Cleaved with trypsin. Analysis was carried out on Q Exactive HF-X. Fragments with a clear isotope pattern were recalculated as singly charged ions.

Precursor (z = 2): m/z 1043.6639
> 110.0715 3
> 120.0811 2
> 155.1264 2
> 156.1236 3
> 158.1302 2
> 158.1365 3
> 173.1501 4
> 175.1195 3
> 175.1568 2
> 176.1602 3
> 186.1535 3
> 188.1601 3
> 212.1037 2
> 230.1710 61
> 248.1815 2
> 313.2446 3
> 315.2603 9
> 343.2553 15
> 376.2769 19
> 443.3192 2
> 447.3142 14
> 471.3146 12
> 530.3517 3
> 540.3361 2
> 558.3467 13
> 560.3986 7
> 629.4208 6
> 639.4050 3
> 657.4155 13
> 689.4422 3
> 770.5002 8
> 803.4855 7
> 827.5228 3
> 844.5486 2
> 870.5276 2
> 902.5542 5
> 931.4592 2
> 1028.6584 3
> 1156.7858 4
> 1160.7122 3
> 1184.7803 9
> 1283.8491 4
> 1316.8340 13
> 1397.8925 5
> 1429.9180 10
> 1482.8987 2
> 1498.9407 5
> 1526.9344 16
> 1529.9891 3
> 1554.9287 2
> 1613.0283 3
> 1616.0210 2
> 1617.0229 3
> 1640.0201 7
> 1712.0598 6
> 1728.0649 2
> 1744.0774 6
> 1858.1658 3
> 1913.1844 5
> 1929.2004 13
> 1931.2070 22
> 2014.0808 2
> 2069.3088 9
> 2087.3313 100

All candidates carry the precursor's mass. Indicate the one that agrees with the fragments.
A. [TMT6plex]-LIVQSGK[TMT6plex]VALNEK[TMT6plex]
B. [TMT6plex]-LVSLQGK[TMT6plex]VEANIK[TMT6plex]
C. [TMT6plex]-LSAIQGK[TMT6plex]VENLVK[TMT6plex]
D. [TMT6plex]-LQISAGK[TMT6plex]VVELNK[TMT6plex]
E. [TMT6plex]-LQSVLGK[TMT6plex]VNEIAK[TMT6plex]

[TMT6plex]-LQSVLGK[TMT6plex]VNEIAK[TMT6plex], listed as E.

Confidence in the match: 0.99
Annotation:
whole tag	230.1710
a1	315.2603
b1	343.2553
y1	376.2769
a2	443.3192
y2	447.3142
b2	471.3146
a3	530.3517
b3-H2O	540.3361
b3	558.3467
y3	560.3986
a4	629.4208
b4-H2O	639.4050
b4	657.4155
y4	689.4422
b5	770.5002
y5	803.4855
b6	827.5228
y6	902.5542
a7	1156.7858
b7	1184.7803
b8	1283.8491
y8	1316.8340
b9	1397.8925
y9	1429.9180
a10	1498.9407
b10	1526.9344
y11	1616.0210
y11 iso1	1617.0229
b11	1640.0201
y12	1744.0774